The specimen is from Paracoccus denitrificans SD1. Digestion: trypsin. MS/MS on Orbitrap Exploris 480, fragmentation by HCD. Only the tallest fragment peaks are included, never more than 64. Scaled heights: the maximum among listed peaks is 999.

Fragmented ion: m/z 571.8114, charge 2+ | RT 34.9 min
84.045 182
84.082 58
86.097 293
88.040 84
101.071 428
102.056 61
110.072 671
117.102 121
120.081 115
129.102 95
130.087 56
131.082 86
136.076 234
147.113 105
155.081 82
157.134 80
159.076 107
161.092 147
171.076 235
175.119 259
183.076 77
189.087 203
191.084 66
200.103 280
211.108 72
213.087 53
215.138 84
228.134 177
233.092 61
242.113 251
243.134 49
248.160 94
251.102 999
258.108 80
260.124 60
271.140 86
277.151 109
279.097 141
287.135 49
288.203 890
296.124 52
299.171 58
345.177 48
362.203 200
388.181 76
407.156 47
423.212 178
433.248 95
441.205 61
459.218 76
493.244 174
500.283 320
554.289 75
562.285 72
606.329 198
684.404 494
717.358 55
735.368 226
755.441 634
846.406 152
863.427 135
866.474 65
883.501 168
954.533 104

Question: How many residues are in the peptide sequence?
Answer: The peptide is 11 residues long.

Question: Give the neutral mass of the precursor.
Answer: Mass (neutral) 1141.608 Da, computed as (m/z − 1.00728) × 2.

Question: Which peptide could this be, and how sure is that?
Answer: TSAQALAPDIR
Confidence: very high, 99%

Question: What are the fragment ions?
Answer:
84.05: imm Q-NH3
86.10: imm L/I
88.04: imm D
101.07: imm Q
131.08: int. SA-CO
159.08: int. SA
161.09: a2
171.08: b2-H2O
175.12: y1
189.09: b2
200.10: int. AQ
213.09: int. PD
242.11: b3-H2O
260.12: b3
271.14: int. AQA
287.14: int. SAQ
288.20: y2
388.18: b4
433.25: y8-H2O²⁺
441.21: b5-H2O
459.22: b5
500.28: y4
554.29: b6-H2O
684.40: y6
755.44: y7
866.47: y8-NH3
883.50: y8
954.53: y9
Further peaks fit a co-eluting peptide: DYQELMNTK [z=2] - y1 147.11, y2 248.16, b2 279.10, y3 362.20, b3 407.16, y4 493.24, y5 606.33, y6 735.37, y7 863.43